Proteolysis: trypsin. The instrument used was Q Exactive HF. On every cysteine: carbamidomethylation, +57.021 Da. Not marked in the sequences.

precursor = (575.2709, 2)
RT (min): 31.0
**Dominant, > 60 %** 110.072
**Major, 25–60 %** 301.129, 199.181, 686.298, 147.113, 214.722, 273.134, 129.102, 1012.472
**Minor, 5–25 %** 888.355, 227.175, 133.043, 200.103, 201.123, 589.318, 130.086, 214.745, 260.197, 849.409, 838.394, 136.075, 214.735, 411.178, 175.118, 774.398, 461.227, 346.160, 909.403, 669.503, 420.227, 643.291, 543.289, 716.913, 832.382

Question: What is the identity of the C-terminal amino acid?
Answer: That is lysine (K).

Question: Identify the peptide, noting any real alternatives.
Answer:
1. HYQDVSCLK	very high, 99%

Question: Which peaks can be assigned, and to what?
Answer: 110.072 = immonium H | 129.102 = y1-H2O | 130.086 = y1-NH3 | 133.043 = immonium C(cam) | 136.075 = immonium Y | 147.113 = y1 | 260.197 = y2 | 273.134 = a2 | 301.129 = b2 | 411.178 = b3-H2O | 420.227 = y3 | 832.382 = y7-NH3 | 849.409 = y7 | 1012.472 = y8

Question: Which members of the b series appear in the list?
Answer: b2.

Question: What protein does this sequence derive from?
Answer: WD repeat-containing protein 18 (Wdr18, Q4VBE8), residues 120 to 128.

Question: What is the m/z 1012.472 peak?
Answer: The signal at m/z 1012.472 corresponds to y8, namely the last 8 residues (YQDVSCLK), charge 1+.